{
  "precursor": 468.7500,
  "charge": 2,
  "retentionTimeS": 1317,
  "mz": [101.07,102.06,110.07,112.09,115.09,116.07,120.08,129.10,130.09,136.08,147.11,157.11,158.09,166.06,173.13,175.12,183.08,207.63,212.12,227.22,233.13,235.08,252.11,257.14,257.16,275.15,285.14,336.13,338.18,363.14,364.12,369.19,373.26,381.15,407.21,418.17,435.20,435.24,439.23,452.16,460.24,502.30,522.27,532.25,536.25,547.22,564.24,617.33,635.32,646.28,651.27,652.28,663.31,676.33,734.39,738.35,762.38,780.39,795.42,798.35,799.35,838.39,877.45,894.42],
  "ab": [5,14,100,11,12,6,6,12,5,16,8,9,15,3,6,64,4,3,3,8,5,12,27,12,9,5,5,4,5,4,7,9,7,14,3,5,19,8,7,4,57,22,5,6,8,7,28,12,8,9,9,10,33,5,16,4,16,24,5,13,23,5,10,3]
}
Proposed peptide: RYDEVVR
Match probability: 0.99
Formula: C40H65N13O13
Calculated mass: 935.4825 Da
Error: +3.2 ppm
Measured neutral mass: 935.485 Da
Stretches of unproven order: none
What each peak is: 102.06 E immonium, 112.09 R-NH3 immonium, 136.08 Y immonium, 157.11 y1-H2O, 158.09 y1-NH3, 175.12 y1, 257.16 y2-NH3, 373.26 y3, 407.21 a3, 418.17 b3-NH3, 435.20 b3, 460.24 p-NH3(2+), 502.30 y4, 536.25 a4, 547.22 b4-NH3, 564.24 b4, 617.33 y5, 635.32 a5, 646.28 b5-NH3, 663.31 b5, 734.39 a6, 762.38 b6, 780.39 y6

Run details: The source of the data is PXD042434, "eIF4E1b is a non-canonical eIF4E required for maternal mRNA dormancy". The sample analysed here came from Danio rerio. The digestion used trypsin. Dissociation method: HCD.